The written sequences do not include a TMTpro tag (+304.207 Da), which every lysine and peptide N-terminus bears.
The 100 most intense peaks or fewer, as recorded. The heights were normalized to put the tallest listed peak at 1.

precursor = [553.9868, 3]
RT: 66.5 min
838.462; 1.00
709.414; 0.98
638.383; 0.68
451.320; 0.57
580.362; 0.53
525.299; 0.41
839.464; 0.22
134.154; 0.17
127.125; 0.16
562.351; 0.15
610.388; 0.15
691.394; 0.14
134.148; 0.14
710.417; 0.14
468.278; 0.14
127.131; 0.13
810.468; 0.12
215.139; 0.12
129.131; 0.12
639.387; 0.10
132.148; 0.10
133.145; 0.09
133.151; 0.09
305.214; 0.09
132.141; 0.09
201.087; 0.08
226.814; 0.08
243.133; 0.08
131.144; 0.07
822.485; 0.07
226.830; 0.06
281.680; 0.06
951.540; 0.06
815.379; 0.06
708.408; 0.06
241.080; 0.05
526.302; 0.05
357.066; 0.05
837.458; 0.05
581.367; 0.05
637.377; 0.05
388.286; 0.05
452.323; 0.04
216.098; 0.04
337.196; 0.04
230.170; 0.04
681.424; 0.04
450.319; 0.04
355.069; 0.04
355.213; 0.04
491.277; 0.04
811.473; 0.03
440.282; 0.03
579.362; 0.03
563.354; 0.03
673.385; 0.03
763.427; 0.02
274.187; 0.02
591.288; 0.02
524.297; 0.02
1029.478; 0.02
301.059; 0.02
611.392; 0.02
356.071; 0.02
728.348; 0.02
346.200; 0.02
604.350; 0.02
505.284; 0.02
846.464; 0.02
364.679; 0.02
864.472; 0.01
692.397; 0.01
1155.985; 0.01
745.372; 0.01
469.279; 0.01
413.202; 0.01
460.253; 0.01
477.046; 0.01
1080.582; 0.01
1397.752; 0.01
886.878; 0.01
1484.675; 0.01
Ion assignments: 451.320 y1 +K, 580.362 y2 +E, 822.485 y4 +IE, 468.278 b1 +Y, 525.299 b2 +G, 638.383 b3 +I, 709.414 b4 +A, 838.462 b5 +E, 951.540 b6 +I, 1080.582 b7 +E, 562.351 y2-H2O, 281.680 y2-H2O++, 691.394 y3-H2O, 346.200 y3-H2O++, 440.282 a1, 610.388 a3, 681.424 a4, 810.468 a5, 201.087 internal AE, 215.139 internal EI-CO, 243.133 internal EI, 305.214 tag ion, 127.125 reporter, 127.131 reporter, 129.131 reporter, 131.144 reporter, 132.141 reporter, 132.148 reporter, 133.145 reporter, 133.151 reporter, 134.148 reporter, 134.154 reporter, 452.323 y1 13C, 469.279 b1 13C, 526.302 b2 13C, 563.354 y2-H2O 13C, 581.367 y2 13C, 611.392 a3 13C, 639.387 b3 13C, 692.397 y3-H2O 13C, 710.417 b4 13C, 811.473 a5 13C, 839.464 b5 13C
Best match: YGIAEIEEK
Chance of being right: 99%
PTMs: only the fixed ones | Elemental formula: C63[13C]14H124N12[15N]4O23 | Monoisotopic mass: 1658.9376 Da | Mass error: +0.6 ppm | Bond coverage: 8 of 8 | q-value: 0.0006 | Observed mass: 1658.939 Da | Residues whose order the peaks leave open: none

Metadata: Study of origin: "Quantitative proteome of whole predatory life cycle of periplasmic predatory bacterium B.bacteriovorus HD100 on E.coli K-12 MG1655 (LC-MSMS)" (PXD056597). Sample species: Bdellovibrio bacteriovorus HD100. Conditions of this sample: strain: HD100 and K-12 MG1655; material: cell pellet; genotype: wild type; medium: Ca/HEPES buffer. The proteins had been digested by trypsin. The experiment used Orbitrap Fusion Lumos as its mass spectrometer.